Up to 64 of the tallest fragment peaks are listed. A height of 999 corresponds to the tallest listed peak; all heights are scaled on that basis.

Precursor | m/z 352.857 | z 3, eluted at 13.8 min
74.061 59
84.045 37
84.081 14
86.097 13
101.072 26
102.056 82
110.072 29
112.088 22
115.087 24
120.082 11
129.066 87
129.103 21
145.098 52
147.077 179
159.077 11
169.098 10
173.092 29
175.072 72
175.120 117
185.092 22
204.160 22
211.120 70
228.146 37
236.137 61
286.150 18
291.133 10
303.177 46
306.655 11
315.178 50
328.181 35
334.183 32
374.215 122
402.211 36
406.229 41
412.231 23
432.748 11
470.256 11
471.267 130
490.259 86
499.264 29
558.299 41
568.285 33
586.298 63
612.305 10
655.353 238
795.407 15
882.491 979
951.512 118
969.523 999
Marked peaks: y1+ +R (175.120) | y2+ +Q (303.177) | y3+ +A (374.215) | y4+ +P (471.267) | y4++ (236.137) | y5+ +S (558.299) | y6+ +P (655.353) | y6++ (328.181) | y7++ +R (406.229) | y8+ +A (882.491) | y9+ +S (969.523) | b2+ +SS (175.072) | b4+ +AR (402.211) | b5+ +P (499.264) | b6+ +S (586.298) | y2-NH3+ (286.150) | y8-H2O++ (432.748) | y9-H2O+ (951.512) | b6-H2O+ (568.285) | a2+ (147.077) | int. SA (159.077) | int. PA (169.098) | int. PS (185.092) | int. AR (228.146) | int. SAR (315.178) | int. SARP (412.231) | imm Q-NH3 (84.045) | imm Q (101.072) | imm R-NH3 (112.088)
Putative peptide: SSARPSPAQR
Confidence: confident, 99%
Mods: none
Elemental formula: C42H73N17O15
Calculated monoisotopic mass: 1055.5472 Da
Matched intensity: 84%
Bond coverage: 9 of 9
From protein: Pleckstrin homology domain-containing family G member 1 (PLEKHG1, Q9ULL1)
Organism: Homo sapiens
Observed mass: 1055.549 Da
Order not fixed by the main ion series: none

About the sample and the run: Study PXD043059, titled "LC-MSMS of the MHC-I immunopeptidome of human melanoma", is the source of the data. The sample comes from Homo sapiens. Recorded for this sample: extract: MHC class I immunoprecipitated peptides. Proteolytic digestion was not part of the sample preparation. Acquisition was done on orbitrap.